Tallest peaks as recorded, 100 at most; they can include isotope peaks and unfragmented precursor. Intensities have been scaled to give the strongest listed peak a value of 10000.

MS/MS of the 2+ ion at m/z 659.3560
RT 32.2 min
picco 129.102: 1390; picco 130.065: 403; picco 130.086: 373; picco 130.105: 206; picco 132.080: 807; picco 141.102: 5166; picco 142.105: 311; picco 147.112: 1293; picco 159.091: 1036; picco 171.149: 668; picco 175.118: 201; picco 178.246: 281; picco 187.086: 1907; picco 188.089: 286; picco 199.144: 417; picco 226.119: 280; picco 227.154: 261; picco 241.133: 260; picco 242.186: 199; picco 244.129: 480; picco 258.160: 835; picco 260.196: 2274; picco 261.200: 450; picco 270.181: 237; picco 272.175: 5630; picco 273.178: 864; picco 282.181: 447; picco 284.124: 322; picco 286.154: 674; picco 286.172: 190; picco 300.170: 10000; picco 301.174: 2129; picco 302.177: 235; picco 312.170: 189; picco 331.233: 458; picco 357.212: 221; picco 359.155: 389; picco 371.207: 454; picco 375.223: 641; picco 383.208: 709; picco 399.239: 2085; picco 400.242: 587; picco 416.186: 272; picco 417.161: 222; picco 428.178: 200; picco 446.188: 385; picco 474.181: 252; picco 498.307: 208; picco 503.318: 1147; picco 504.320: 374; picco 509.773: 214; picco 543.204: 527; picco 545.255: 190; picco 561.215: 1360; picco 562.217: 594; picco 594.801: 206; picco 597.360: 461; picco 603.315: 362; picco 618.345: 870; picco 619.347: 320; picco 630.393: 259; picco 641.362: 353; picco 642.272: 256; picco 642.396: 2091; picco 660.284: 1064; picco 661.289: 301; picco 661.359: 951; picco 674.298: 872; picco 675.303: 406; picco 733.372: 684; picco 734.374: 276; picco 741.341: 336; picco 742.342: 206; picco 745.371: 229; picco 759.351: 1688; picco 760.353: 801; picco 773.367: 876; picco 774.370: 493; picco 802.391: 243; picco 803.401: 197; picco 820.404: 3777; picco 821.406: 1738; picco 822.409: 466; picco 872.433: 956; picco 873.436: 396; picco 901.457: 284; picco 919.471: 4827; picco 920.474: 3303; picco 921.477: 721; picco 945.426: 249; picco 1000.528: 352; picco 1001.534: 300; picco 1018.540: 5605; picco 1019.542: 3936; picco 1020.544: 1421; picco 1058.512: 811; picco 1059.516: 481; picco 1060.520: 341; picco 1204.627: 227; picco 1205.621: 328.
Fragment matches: 147.112 y1; 260.196 y2; 375.223 y3; 503.318 y4; 618.345 y5; 733.372 y6; 820.404 y7; 919.471 y8; 1018.540 y9; 509.773 y9^2; 1204.627 y10; 300.170 b2; 399.239 b3; 498.307 b4; 1058.512 b9; 129.102 y1-H2O; 130.086 y1-NH3; 242.186 y2-H2O; 357.212 y3-H2O; 802.391 y7-H2O; 901.457 y8-H2O; 1000.528 y9-H2O; 272.175 a2; 171.149 int(VV-CO); 199.144 int(VV); 244.129 int(DK); 258.160 int(WV-CO); 286.154 int(WV); 359.155 int(DDK); 417.161 int(VSDD); 446.188 int(SDDK); 474.181 int(DDKD); 159.091 W immonium; 130.105 y1-H2O+i; 261.200 y2+i; 273.178 a2+i; 301.174 b2+i; 302.177 b2+2i; 400.242 b3+i; 504.320 y4+i; 619.347 y5+i; 734.374 y6+i; 821.406 y7+i; 822.409 y7+2i; 920.474 y8+i; 921.477 y8+2i; 1001.534 y9-H2O+i; 1019.542 y9+i; 1020.544 y9+2i; 1059.516 b9+i; 1060.520 b9+2i; 1205.621 y10+i
Putative IDs:
#1 LWVVSDDKDIK (0.99)
Modified residues: none | Molecular formula: C60H96N14O19 | Calculated mass: 1316.6976 Da | Error: -0.1 ppm | Explained intensity: 69% | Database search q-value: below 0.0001 | Residues whose order the peaks leave open: none

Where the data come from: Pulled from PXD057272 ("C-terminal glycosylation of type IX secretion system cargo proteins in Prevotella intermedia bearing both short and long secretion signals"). The sample originates from Prevotella intermedia ATCC 25611 = DSM 20706. The sample: strain: ATCC 25611; medium: brain-heart infusion and tryptic soy broth with hemin, vitamin K and cysteine; time: 24 h growth. The sample was digested using trypsin. Acquisition instrument: Orbitrap Fusion Lumos.